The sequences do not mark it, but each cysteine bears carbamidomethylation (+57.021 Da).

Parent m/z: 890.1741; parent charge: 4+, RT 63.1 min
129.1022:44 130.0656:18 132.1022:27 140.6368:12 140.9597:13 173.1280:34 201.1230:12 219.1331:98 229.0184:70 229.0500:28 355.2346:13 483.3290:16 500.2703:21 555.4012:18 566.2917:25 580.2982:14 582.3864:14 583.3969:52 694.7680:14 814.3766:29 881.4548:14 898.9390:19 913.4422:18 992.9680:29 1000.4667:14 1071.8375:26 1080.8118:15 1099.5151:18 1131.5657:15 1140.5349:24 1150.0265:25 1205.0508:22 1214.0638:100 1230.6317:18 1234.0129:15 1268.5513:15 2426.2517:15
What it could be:
- KLEEKSEDSIAGSGVEHSTPDTEPGKEESWVSI, probability 90%
Mods: none | Molecular formula: C151H237N39O60 | Theoretical neutral mass: 3556.6693 Da | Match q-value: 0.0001 | Protein: A-kinase anchor protein 12 (AKAP12, Q02952) | Location: 775-807 | Precursor neutral mass: 3556.667 Da | Order not shown by the fragments: K1-E4, K5-I10, G12-H17, S18-T19, P20-E23, P24-W30
Annotation:
129.1022 44 unknown
130.0656 18 unknown
132.1022 27 y1
140.6368 12 unknown
140.9597 13 unknown
173.1280 34 unknown
201.1230 12 y2-H2O
219.1331 98 y2
229.0184 70 unknown
229.0500 28 unknown
355.2346 13 unknown
483.3290 16 unknown
500.2703 21 b4
555.4012 18 unknown
566.2917 25 y10(2+)
580.2982 14 b10(2+)
582.3864 14 unknown
583.3969 52 unknown
694.7680 14 unknown
814.3766 29 unknown
881.4548 14 unknown
898.9390 19 b17(2+)
913.4422 18 unknown
992.9680 29 b19(2+)
1000.4667 14 unknown
1071.8375 26 unknown
1080.8118 15 b30(3+)
1099.5151 18 unknown
1131.5657 15 y10
1140.5349 24 b22-H2O(2+)
1150.0265 25 unknown
1205.0508 22 b23-H2O(2+)
1214.0638 100 b23(2+)
1230.6317 18 b11
1234.0129 15 unknown
1268.5513 15 unknown
2426.2517 15 unknown

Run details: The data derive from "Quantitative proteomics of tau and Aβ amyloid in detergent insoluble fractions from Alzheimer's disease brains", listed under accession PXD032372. Material from Homo sapiens was analysed. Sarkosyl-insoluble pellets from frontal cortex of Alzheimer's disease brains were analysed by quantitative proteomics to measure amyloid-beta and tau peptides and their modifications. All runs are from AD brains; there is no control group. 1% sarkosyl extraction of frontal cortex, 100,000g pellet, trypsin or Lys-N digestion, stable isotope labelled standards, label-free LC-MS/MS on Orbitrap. Recorded for this sample: material: frontal cortex; clinical group: Alzheimer's disease. The proteins had been digested by Lys-N. Which instrument and fragmentation? Orbitrap Eclipse and HCD.